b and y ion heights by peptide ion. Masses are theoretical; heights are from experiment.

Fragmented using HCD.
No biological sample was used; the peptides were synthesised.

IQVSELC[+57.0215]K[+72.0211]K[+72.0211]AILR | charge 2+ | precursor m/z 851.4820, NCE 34
175.1190 492 y1
242.1499 999 b2
288.2030 202 y2
341.2183 138 b3
401.2871 113 y3
428.2504 31 b4
472.3242 193 y4
557.2930 31 b5
672.4403 189 y5
872.5564 181 y6

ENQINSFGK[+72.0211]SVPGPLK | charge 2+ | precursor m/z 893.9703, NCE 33
147.1128 43 y1
244.0928 80 b2
260.1969 19 y2
357.2496 90 y3
372.1514 195 b3
414.2711 79 y4
485.2354 28 b4
511.3239 999 y5
610.3923 73 y6
686.3104 6 b6
697.4243 86 y7
897.5404 27 y8
954.5618 167 y9
1090.5164 44 b9
1101.6302 91 y10
1188.6624 102 y11
1276.6168 5 b11
1302.7052 185 y12
1415.7893 46 y13

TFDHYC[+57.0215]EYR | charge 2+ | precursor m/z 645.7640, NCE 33
175.1190 231 y1
249.1234 101 b2
338.1823 452 y2
364.1503 37 b3
395.6631 13 y5(2+)
464.1925 459 y6(2+)
467.2249 78 y3
501.2092 130 b4
521.7060 284 y7(2+)
595.2402 135 y8(2+)
627.2555 502 y4
664.2725 87 b5
790.3188 999 y5
824.3032 34 b6
927.3777 425 y6
953.3458 68 b7
1042.4047 521 y7
1116.4092 22 b8
1189.4731 38 y8

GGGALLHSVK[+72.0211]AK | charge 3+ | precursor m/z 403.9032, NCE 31
115.0502 999 b2
147.1128 428 y1
172.0717 193 b3
218.1499 147 y2
243.1088 190 b4
302.6869 4 y5(2+)
356.1928 70 b5
371.2163 764 y6(2+)
418.2660 172 y3
427.7584 554 y7(2+)
484.3004 763 y8(2+)
517.3344 189 y4
519.8190 336 y9(2+)
532.2984 17 b11(2+)
548.3297 617 y10(2+)
576.8404 128 y11(2+)
604.3665 403 y5
741.4254 479 y6
854.5094 90 y7
967.5935 6 y8

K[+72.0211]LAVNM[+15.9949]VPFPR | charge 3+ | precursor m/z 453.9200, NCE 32
175.1190 55 y1
193.1259 3 b3(2+)
242.6601 13 b4(2+)
258.6501 47 y4(2+)
272.1717 96 y2
299.6816 26 b5(2+)
308.1843 6 y5(2+)
314.2074 61 b2
373.1993 124 b6(2+)
385.2445 95 b3
419.2401 48 y3
484.3130 55 b4
488.2577 2 y8(2+)
516.2929 999 y4
523.7762 3 y9(2+)
544.7941 4 b9(2+)
593.3204 3 b10(2+)
598.3559 230 b5
615.3613 58 y5
745.3913 95 b6
762.3967 3 y6
844.4597 2 b7

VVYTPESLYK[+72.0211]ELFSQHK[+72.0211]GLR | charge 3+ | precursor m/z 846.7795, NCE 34
175.1190 434 y1
199.1441 999 b2
288.2030 65 y2
345.2245 332 y3
362.2074 217 b3
463.2551 83 b4
522.7829 69 y8(2+)
545.3406 203 y4
682.3995 451 y5
743.9042 78 y11(2+)
810.4581 190 y6
825.4359 308 y12(2+)
897.4901 959 y7
925.4940 167 y14(2+)
990.0153 94 y15(2+)
1038.5416 842 y16(2+)
1044.5585 840 y8
1089.0656 168 y17(2+)
1157.6426 646 y9
1286.6852 817 y10
1486.8013 576 y11
1649.8646 404 y12

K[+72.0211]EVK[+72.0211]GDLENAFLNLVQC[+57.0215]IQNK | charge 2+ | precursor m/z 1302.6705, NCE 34
147.1128 89 y1
261.1557 195 y2
330.1660 999 b2
389.2143 108 y3
429.2344 766 b3
502.2984 113 y4
629.3505 109 b4

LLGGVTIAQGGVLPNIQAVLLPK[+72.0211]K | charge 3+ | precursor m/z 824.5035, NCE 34
147.1128 55 y1
227.1754 79 b2
284.1969 62 b3
341.2183 29 b4
347.2289 78 y2
440.2867 49 b5
444.2816 999 y3
541.3344 61 b6
557.3657 206 y4
646.9005 83 y11(2+)
654.4185 59 b7
670.4498 130 y5
725.4556 34 b8
769.5182 135 y6
840.5553 206 y7
853.5142 48 b9
967.5571 80 b11
968.6139 134 y8
1066.6255 149 b12
1081.6980 52 y9
1179.7096 114 b13
1195.7408 33 y10
1292.7937 189 y11
1390.8053 18 b15
1405.8777 23 y12
1618.9890 11 y15